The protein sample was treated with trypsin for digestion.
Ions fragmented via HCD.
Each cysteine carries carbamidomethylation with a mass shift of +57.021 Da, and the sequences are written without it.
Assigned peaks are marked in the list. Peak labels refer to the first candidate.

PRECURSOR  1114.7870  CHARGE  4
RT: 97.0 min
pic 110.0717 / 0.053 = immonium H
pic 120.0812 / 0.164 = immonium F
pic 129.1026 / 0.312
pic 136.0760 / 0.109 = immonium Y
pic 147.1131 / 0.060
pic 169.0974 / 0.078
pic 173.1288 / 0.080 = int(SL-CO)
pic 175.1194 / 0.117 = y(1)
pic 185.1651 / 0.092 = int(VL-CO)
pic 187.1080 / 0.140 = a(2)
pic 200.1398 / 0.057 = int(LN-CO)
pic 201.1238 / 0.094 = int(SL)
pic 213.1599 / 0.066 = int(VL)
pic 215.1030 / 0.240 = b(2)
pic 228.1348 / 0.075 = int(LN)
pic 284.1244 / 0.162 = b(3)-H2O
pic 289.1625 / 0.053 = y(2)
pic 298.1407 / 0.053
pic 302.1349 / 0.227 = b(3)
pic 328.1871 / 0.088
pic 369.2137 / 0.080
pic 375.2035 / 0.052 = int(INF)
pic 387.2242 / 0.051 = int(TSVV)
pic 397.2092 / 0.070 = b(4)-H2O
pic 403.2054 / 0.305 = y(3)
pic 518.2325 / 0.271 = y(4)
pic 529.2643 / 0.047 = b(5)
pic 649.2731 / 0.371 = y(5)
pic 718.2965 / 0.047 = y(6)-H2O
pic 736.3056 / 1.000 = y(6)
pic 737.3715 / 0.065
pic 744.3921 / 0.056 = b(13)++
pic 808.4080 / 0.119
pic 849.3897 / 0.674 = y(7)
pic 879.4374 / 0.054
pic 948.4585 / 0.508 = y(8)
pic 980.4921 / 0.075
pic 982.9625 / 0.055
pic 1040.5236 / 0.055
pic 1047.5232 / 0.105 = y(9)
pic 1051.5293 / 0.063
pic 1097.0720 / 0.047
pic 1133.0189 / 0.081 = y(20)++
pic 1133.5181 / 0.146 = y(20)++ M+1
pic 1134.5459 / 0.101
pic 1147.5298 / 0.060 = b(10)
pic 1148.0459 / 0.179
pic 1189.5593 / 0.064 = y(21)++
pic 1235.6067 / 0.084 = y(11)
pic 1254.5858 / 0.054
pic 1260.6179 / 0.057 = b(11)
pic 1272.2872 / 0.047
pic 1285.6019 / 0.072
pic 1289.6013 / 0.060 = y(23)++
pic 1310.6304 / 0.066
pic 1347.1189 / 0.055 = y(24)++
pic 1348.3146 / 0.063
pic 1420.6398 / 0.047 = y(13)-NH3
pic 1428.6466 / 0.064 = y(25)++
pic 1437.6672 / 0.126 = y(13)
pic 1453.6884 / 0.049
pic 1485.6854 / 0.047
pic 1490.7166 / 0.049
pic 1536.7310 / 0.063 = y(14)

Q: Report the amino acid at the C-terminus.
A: Arginine, R.

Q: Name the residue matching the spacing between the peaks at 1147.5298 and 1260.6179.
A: The difference is 113.0881, which corresponds to leucine or isoleucine (L/I), residue mass 113.0841.

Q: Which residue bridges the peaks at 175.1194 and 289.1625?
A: The two peaks differ by 114.0431; this matches asparagine (N), residue mass 114.0429.

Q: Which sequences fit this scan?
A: VDSLNDEINFLKVLYDAELSQM[+15.9949]QTHVSDTSVVLSMDNNR, almost certain, 99%

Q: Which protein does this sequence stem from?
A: Keratin, type II cytoskeletal 4 (KRT4, P19013), residues 262 to 300.

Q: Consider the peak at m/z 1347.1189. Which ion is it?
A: That's y(24)++ at m/z 1347.1189, in other words the last 24 residues (DAELSQMQTHVSDTSVVLSMDNNR), charge 2+.

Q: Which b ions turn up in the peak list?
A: b2, b3, b5, b10, b11 and b13.